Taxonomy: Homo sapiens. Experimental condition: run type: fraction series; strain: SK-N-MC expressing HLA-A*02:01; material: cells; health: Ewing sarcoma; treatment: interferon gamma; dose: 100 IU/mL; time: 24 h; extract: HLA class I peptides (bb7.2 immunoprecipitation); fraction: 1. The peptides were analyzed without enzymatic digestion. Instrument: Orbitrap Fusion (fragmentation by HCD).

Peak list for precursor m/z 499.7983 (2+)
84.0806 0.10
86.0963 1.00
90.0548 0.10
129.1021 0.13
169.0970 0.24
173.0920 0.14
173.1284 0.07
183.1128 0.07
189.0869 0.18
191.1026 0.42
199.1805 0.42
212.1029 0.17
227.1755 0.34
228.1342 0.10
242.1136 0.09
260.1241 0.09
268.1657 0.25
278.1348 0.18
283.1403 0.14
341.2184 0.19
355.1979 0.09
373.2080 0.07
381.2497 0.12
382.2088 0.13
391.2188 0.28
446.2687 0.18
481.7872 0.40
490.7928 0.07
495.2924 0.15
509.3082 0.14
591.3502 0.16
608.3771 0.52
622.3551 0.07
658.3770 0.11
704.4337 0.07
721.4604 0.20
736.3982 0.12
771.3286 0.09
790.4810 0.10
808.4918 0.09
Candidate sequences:
1. LLNPAVLSTA: 0.99
PTMs: none; Chemical formula: C45H79N11O14; Calculated monoisotopic mass: 997.5808 Da; Precursor mass error: +1.3 ppm; Cleavages seen: 7 of 9; Protein match: DNA-dependent protein kinase catalytic subunit (PRKDC, P78527); Protein's organism: Homo sapiens; Precursor neutral mass: 997.582 Da; Stretches of unproven order: P4-A5
Interpreted peaks:
m/z 86.0963: Imm-L/I
m/z 90.0548: y1
m/z 169.0970: internal PA
m/z 173.0920: y2-H2O
m/z 189.0869: internal ST
m/z 191.1026: y2
m/z 199.1805: a2
m/z 212.1029: internal NP
m/z 227.1755: b2
m/z 228.1342: internal LN
m/z 260.1241: y3-H2O
m/z 268.1657: internal PAV
m/z 278.1348: y3
m/z 283.1403: internal NPA
m/z 341.2184: b3
m/z 373.2080: y4-H2O
m/z 381.2497: internal PAVL
m/z 382.2088: internal NPAV
m/z 391.2188: y4
m/z 490.7928: prec-H2O++
m/z 509.3082: b5
m/z 591.3502: b6-NH3
m/z 608.3771: b6
m/z 658.3770: y7
m/z 704.4337: b7-NH3
m/z 721.4604: b7
m/z 790.4810: b8-H2O
m/z 808.4918: b8